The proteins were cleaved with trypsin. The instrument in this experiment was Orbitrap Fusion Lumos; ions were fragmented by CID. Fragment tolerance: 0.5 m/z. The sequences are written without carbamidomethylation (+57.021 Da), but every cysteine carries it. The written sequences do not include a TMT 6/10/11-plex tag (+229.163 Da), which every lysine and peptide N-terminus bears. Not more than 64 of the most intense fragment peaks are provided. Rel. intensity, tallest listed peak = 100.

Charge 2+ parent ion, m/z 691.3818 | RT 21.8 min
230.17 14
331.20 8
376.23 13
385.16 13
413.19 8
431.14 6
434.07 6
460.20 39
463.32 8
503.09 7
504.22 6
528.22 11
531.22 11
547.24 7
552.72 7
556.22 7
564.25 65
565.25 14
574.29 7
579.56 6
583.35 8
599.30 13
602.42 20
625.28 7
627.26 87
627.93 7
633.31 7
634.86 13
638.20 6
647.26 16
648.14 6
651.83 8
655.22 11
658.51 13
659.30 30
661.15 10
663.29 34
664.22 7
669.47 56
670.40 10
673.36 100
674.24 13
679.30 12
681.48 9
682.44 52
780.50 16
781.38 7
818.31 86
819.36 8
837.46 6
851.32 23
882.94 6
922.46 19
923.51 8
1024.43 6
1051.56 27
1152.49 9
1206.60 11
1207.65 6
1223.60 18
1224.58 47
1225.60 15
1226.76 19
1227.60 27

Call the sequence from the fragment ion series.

With m/z 691.3818 and charge 2+, the precursor has a neutral mass of 1380.749 Da.

y-ion ladder, read starting at the C-terminus, from H2O plus a proton (19.018):
y1 376.23: +357.21 = K(+229.16)
y2 463.32: +87.09 = S
y3 564.25: +100.93 = T
y4 679.30: +115.05 = D
y5 780.50: +101.20 = T
y6 851.32: +70.82 = A
y7 922.46: +71.14 = A
y8 1051.56: +129.10 = E
Final y -> MH+: 330.20 = T with the terminal +229.16

For the b series, read from the N-terminus and start from a proton (1.007):
b1 331.20: +330.19 = T with the terminal +229.16
b2 460.20: +129.00 = E
b3 531.22: +71.02 = A
b4 602.42: +71.20 = A
b6 818.31: +215.89 = a gap consistent with D + T, or E + S
How far from the last b ion to MH+ minus water? 545.44 = an unread stretch

It matches TEAATDTSK, which is 1380.750 Da by calculation.

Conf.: near certain
Peak annotations: y1 +K = 376.23, y2 +S = 463.32, y3 +T = 564.25, y4 +D = 679.30, y5 +T = 780.50, y6 +A = 851.32, y7 +A = 922.46, y8 +E = 1051.56, b1 +T = 331.20, b2 +E = 460.20, b3 +A = 531.22, b4 +A = 602.42, b6 +TD = 818.31, y3-NH3 = 547.24, a3 = 503.09, a4 = 574.29, prec-H2O^2 = 682.44, y3 13C = 565.25, y5 13C = 781.38, b6 13C = 819.36, y7 13C = 923.51